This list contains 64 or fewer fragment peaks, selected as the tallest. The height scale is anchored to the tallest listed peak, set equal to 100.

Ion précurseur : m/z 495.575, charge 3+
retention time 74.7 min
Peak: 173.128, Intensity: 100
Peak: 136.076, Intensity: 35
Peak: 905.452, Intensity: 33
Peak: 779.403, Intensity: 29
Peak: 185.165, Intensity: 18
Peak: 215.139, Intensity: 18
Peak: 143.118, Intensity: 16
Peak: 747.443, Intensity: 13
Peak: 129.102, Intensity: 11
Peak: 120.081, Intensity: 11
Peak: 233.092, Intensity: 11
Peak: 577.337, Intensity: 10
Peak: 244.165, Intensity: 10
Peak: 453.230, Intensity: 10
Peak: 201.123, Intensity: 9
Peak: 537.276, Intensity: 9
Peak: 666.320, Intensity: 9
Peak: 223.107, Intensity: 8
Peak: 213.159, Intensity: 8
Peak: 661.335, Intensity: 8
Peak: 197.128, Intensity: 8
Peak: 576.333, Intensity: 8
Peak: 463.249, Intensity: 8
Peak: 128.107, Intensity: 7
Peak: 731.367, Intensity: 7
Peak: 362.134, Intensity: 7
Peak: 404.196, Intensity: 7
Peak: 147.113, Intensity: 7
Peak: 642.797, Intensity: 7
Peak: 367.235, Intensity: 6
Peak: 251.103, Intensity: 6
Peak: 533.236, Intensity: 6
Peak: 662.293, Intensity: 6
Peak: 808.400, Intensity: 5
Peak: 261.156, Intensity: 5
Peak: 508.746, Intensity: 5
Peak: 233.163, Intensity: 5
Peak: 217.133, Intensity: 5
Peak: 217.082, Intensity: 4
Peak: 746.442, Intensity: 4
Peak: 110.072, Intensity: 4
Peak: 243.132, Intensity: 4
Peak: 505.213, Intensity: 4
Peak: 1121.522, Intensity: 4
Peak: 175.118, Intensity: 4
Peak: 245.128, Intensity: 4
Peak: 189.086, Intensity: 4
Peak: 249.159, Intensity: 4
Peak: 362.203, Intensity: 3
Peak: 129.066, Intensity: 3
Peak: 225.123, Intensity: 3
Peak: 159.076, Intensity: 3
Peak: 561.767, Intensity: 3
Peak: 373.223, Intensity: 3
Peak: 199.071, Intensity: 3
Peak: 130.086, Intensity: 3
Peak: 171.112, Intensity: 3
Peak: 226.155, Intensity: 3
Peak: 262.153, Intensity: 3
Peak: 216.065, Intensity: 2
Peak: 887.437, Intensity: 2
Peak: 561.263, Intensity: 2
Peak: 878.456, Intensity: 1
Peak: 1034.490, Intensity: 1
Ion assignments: 147.113 (y1 +K), 244.165 (y2 +P), 404.196 (y3 +C(+57.02)), 533.236 (y4 +E), 661.335 (y5 +K), 808.400 (y6 +F), 905.452 (y7 +P), 453.230 (y7^2+), 1034.490 (y8 +E), 1121.522 (y9 +S), 561.263 (y9^2+), 642.797 (y10^2+ +Y), 201.123 (b2 +SL), 129.102 (y1-H2O), 130.086 (y1-NH3), 226.155 (y2-H2O), 887.437 (y7-H2O), 508.746 (y8-H2O^2+), 173.128 (a2), 189.086 (internal SE-CO), 199.071 (internal SE-H2O), 217.082 (internal SE), 217.133 (internal PF-CO), 223.107 (internal YS-CO), 233.092 (internal YS-H2O), 245.128 (internal PF), 251.103 (internal YS), 373.223 (internal PFK), 662.293 (internal PFKEC(+57.02)), 120.081 (Imm-F), 136.076 (Imm-Y)
First choice: SLYSEPFKEC(+57.02)PK
Conf.: 0.99
PTMs: carbamidomethylation on C10
Chemical formula: C67H101N15O21S
Intensity explained: 58%
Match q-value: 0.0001
From protein: Microtubule-associated protein 6 (Map6, Q7TSJ2)
Taxon: Mus musculus
Neutral mass: 1483.703 Da
Stretches of unproven order: S1-L2

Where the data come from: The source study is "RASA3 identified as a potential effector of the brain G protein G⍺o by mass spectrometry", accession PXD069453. Origin (species): Mus musculus. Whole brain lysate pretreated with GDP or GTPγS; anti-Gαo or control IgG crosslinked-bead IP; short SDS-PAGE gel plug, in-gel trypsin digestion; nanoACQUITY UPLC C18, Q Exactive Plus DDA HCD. Conditions of this sample: material: whole brain lysate immunoprecipitate; treatment: anti-Gαo IP, GDP; dose: 100 µM nucleotide; extract: gel plug in-gel tryptic digest. Digest: trypsin. The spectra come from Q Exactive Plus, and fragmentation was by HCD.